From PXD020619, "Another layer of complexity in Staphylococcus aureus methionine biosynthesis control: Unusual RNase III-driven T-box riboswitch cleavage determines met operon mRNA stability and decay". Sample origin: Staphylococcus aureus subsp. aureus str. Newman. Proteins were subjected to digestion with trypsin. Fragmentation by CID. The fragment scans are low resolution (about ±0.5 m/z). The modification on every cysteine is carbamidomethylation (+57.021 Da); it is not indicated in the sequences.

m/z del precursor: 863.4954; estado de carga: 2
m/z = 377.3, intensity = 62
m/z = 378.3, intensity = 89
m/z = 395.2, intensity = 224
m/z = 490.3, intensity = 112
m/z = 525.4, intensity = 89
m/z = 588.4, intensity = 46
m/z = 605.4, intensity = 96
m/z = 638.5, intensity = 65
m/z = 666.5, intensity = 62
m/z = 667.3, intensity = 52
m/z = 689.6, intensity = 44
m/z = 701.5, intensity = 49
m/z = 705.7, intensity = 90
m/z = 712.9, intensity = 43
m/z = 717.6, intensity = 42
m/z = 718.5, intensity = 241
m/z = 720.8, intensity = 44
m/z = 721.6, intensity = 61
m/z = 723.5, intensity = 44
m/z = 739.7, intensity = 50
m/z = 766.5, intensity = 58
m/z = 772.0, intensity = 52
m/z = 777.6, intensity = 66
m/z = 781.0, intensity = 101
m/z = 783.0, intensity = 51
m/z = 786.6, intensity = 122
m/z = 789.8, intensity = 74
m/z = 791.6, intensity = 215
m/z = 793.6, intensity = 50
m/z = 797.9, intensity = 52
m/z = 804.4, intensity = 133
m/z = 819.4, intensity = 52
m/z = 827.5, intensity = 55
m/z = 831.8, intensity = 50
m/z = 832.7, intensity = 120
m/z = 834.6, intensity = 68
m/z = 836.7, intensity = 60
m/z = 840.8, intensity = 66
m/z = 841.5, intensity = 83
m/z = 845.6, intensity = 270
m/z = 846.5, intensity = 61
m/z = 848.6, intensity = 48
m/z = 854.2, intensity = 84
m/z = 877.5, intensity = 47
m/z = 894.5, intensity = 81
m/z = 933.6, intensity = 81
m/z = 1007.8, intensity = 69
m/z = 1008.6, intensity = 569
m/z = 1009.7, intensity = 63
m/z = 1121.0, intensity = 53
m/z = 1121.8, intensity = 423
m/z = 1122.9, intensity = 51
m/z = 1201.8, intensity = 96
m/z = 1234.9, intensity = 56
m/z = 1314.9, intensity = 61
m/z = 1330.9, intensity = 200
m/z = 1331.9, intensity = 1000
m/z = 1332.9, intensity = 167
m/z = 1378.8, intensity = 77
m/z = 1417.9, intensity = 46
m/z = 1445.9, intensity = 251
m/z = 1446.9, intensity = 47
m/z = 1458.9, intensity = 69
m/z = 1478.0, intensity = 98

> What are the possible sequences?
SGK(+8.01)NPIINQQIEQLK(+8.01)
Chance of being right: 0.99

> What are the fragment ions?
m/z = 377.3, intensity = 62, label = b(4)-H2O+
m/z = 378.3, intensity = 89, label = b(4)-NH3+
m/z = 395.2, intensity = 224, label = b(4)+
m/z = 490.3, intensity = 112, label = n/a
m/z = 525.4, intensity = 89, label = y(4)+
m/z = 588.4, intensity = 46, label = b(6)-NH3+
m/z = 605.4, intensity = 96, label = b(6)+
m/z = 638.5, intensity = 65, label = y(5)+
m/z = 666.5, intensity = 62, label = n/a
m/z = 667.3, intensity = 52, label = n/a
m/z = 689.6, intensity = 44, label = n/a
m/z = 701.5, intensity = 49, label = b(7)-NH3+
m/z = 705.7, intensity = 90, label = n/a
m/z = 712.9, intensity = 43, label = n/a
m/z = 717.6, intensity = 42, label = n/a
m/z = 718.5, intensity = 241, label = b(7)+
m/z = 720.8, intensity = 44, label = n/a
m/z = 721.6, intensity = 61, label = n/a
m/z = 723.5, intensity = 44, label = y(12)++
m/z = 739.7, intensity = 50, label = n/a
m/z = 766.5, intensity = 58, label = y(6)+
m/z = 772.0, intensity = 52, label = n/a
m/z = 777.6, intensity = 66, label = n/a
m/z = 781.0, intensity = 101, label = n/a
m/z = 783.0, intensity = 51, label = n/a
m/z = 786.6, intensity = 122, label = b(14)++
m/z = 789.8, intensity = 74, label = n/a
m/z = 791.6, intensity = 215, label = y(13)++
m/z = 793.6, intensity = 50, label = n/a
m/z = 797.9, intensity = 52, label = n/a
m/z = 804.4, intensity = 133, label = n/a
m/z = 819.4, intensity = 52, label = n/a
m/z = 827.5, intensity = 55, label = n/a
m/z = 831.8, intensity = 50, label = n/a
m/z = 832.7, intensity = 120, label = b(8)+
m/z = 834.6, intensity = 68, label = n/a
m/z = 836.7, intensity = 60, label = n/a
m/z = 840.8, intensity = 66, label = n/a
m/z = 841.5, intensity = 83, label = n/a
m/z = 845.6, intensity = 270, label = n/a
m/z = 846.5, intensity = 61, label = n/a
m/z = 848.6, intensity = 48, label = n/a
m/z = 854.2, intensity = 84, label = n/a
m/z = 877.5, intensity = 47, label = y(7)-NH3+
m/z = 894.5, intensity = 81, label = y(7)+
m/z = 933.6, intensity = 81, label = n/a
m/z = 1007.8, intensity = 69, label = n/a
m/z = 1008.6, intensity = 569, label = y(8)+
m/z = 1009.7, intensity = 63, label = y(8)+ isotope
m/z = 1121.0, intensity = 53, label = n/a
m/z = 1121.8, intensity = 423, label = y(9)+
m/z = 1122.9, intensity = 51, label = y(9)+ isotope
m/z = 1201.8, intensity = 96, label = b(11)+
m/z = 1234.9, intensity = 56, label = y(10)+
m/z = 1314.9, intensity = 61, label = y(11)-NH3+
m/z = 1330.9, intensity = 200, label = b(12)+
m/z = 1331.9, intensity = 1000, label = y(11)+
m/z = 1332.9, intensity = 167, label = y(11)+ isotope
m/z = 1378.8, intensity = 77, label = n/a
m/z = 1417.9, intensity = 46, label = n/a
m/z = 1445.9, intensity = 251, label = y(12)+
m/z = 1446.9, intensity = 47, label = y(12)+ isotope
m/z = 1458.9, intensity = 69, label = b(13)+
m/z = 1478.0, intensity = 98, label = n/a

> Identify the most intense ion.
The annotation at m/z 1331.9 is y(11)+, which stands for the last 11 residues (PIINQQIEQLK), charge 1+.

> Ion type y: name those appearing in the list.
y4, y5, y6, y7, y8, y9, y10, y11, y12 and y13.